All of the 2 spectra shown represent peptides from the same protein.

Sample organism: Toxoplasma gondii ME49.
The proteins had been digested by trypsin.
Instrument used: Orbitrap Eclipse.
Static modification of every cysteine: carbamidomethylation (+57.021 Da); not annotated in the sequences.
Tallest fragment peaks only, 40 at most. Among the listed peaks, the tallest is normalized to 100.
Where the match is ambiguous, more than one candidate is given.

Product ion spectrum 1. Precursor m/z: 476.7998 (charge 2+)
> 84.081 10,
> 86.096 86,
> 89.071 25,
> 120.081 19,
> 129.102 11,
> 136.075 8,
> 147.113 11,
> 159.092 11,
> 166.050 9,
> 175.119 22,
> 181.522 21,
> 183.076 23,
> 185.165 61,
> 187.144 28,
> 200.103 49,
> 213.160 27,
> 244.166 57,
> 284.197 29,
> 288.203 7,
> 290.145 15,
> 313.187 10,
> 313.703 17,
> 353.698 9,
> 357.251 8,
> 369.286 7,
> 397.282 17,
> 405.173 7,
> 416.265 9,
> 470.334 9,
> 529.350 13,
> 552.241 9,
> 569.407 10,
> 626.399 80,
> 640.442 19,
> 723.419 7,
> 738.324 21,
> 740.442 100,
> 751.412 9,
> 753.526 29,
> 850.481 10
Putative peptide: LVNPLQLR
Estimated confidence: 99%
Peak assignments: 86.10 Imm-L/I, 175.12 y1, 185.17 a2, 213.16 b2, 288.20 y2, 313.70 y5²⁺, 416.27 y3, 529.35 y4, 626.40 y5, 723.42 y6-NH3, 740.44 y6
Probably mixed in: AQLAVLLPK, 2+, precursor 476.81. Ions: 147.11 y1, 200.10 b2, 244.17 y2, 313.19 b3, 357.25 y3, 470.33 y4, 640.44 y6, 753.53 y7

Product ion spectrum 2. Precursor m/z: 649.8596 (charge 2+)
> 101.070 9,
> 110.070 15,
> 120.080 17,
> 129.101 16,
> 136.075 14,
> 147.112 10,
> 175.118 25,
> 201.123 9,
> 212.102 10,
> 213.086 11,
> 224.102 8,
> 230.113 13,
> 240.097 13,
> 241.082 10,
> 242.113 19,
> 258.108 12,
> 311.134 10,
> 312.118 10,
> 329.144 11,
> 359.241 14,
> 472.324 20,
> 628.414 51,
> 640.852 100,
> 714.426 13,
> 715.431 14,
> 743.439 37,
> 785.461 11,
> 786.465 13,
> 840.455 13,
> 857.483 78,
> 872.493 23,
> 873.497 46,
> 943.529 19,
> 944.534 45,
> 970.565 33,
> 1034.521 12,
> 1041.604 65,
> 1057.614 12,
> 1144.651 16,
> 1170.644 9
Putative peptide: QEALNDGVLALR
Estimated confidence: 99%
Peak assignments: 101.07 a1, 175.12 y1, 230.11 a2, 240.10 b2-H2O, 241.08 b2-NH3, 258.11 b2, 311.13 b3-H2O, 312.12 b3-NH3, 329.14 b3, 359.24 y3, 472.32 y4, 628.41 y6, 640.85 parent-H2O²⁺, 743.44 y7, 840.46 y8-NH3, 857.48 y8, 970.57 y9, 1041.60 y10, 1170.64 y11

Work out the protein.
TPPC8 first Ig-like domain-containing protein (TGME49_214610, S8GDL9).